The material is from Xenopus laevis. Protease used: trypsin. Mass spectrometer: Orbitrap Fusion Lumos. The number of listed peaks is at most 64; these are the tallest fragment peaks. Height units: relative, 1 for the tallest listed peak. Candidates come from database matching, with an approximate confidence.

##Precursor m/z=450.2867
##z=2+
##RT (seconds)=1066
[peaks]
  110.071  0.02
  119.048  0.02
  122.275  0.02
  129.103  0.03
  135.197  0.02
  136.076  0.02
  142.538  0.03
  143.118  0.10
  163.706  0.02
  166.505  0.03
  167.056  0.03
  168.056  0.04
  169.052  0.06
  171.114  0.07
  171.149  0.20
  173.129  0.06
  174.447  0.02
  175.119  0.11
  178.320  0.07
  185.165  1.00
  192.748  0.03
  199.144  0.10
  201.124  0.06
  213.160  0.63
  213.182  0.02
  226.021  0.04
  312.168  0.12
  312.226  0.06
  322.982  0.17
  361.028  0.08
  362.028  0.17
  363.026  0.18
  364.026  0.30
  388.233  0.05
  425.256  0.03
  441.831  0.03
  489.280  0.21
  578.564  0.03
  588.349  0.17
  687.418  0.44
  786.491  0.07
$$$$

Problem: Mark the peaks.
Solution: 175.119 y1; 388.233 y4; 489.280 y5; 588.349 y6; 687.418 y7; 786.491 y8; 213.160 b2; 312.226 b3; 185.165 a2; 171.149 int(VV-28); 173.129 int(VT-28); 199.144 int(VV); 201.124 int(VT)

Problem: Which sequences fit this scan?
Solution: IVVVTGGVR
Reliability: 0.99

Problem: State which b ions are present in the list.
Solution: b2 and b3.

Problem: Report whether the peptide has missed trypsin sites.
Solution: Zero missed sites.

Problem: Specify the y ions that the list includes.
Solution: y1, y4, y5, y6, y7 and y8.

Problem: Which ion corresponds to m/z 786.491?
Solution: Assignment for m/z 786.491: y8, i.e. the last 8 residues (VVVTGGVR), charge 1+.